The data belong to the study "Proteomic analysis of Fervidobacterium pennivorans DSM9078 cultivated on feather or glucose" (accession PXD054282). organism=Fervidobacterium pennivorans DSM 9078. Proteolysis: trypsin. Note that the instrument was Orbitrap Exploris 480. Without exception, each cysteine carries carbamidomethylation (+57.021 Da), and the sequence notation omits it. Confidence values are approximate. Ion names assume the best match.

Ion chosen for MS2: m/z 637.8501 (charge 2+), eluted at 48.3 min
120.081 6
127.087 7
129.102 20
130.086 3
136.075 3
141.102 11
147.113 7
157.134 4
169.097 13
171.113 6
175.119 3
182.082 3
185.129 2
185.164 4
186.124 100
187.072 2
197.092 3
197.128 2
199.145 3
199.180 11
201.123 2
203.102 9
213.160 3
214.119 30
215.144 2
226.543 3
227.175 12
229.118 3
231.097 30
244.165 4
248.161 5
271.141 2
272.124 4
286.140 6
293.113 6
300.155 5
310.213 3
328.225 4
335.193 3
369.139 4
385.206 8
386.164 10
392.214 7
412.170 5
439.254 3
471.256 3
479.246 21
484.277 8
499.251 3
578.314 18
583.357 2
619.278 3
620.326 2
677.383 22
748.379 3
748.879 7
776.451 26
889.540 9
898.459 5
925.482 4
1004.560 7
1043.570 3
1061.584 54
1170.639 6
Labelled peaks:
ion	m/z
y1+ +K	147.113
y2+ +T	248.161
y3+ +S	335.193
y4+ +G	392.214
y5+ +S	479.246
y6+ +V	578.314
y7+ +V	677.383
y8+ +V	776.451
y9+ +I	889.540
y10+ +D	1004.560
y11+ +G	1061.584
b2+ +NV	214.119
b3+ +G	271.141
b4+ +D	386.164
b5+ +I	499.251
y1-H2O+	129.102
y1-NH3+	130.086
y11-H2O+	1043.570
b2-NH3+	197.092
b4-NH3+	369.139
a2+	186.124
a5+	471.256
int IV-CO	185.164
int VV	199.145
int DI-CO	201.123
int IV	213.160
int DI	229.118
int VGD	272.124
int GDI	286.140
int VGDI	385.206
Interpretation: NVGDIVVVSGSTK
Est. probability: 99%
Modifications: none
Chemical formula: C54H95N15O20
Matched intensity: 66%
Backbone bonds with an ion: 11 of 12
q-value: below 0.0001
Protein match: Uncharacterized protein (Ferpe_2000, H9UEV5)
Position in protein: 431-443
Taxon: Fervidobacterium pennivorans
Observed mass: 1273.686 Da
Peptide ends: one end was not made by the enzyme
Order not shown by the fragments: N1-V2